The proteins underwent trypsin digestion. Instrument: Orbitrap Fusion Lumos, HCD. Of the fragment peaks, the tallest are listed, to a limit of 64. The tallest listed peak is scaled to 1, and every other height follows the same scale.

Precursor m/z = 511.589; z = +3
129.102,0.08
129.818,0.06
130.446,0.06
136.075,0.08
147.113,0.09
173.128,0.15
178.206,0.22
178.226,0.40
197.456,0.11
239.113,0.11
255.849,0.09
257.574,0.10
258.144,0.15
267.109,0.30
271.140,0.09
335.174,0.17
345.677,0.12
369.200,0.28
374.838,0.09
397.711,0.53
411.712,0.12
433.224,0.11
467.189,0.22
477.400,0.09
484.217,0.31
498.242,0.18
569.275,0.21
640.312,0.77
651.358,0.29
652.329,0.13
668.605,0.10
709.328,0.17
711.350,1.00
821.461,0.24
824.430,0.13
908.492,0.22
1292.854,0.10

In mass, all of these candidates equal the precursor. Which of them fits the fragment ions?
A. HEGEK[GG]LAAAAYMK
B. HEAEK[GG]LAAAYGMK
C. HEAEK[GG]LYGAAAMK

Choose B, HEAEK[GG]LAAAYGMK. Matches among the b and y ions: 2 for A, 11 for B and 7 for C.

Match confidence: near certain
Peak assignments: 147.113 (y1 +K), 335.174 (y3 +GM), 498.242 (y4 +Y), 569.275 (y5 +A), 640.312 (y6 +A), 711.350 (y7 +A), 824.430 (y8 +L), 267.109 (b2 +HE), 467.189 (b4 +AE), 709.328 (b5 +K[GG]), 411.712 (b6^2 +L), 129.102 (y1-H2O), 239.113 (a2), 136.075 (Imm-Y)